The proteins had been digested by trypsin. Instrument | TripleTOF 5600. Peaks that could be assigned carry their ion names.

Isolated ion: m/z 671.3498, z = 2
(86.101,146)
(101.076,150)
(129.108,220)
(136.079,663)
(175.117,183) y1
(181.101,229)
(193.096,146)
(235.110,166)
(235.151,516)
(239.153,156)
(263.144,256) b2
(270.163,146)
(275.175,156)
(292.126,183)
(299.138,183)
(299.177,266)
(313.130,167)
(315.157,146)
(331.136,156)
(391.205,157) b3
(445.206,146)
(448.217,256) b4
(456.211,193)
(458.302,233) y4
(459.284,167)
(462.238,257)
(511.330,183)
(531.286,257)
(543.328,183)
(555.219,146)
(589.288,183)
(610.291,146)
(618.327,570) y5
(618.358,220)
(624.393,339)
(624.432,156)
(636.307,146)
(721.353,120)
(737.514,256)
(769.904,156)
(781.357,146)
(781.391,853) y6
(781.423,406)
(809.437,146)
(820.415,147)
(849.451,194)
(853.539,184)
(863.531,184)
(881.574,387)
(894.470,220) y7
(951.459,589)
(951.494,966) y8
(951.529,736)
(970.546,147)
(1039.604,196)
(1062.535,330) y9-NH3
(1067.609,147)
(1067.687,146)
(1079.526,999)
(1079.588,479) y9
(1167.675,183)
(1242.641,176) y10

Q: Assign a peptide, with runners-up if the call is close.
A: VYQGLYC[Carbamidomethyl]VAIR
Posterior probability: 0.99

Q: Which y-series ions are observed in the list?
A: y1, y4, y5, y6, y7, y8, y9 and y10.

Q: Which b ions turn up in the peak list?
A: b2, b3 and b4.

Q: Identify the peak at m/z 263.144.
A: m/z 263.144 is identified as b2, representing the first 2 residues (VY), charge 1+.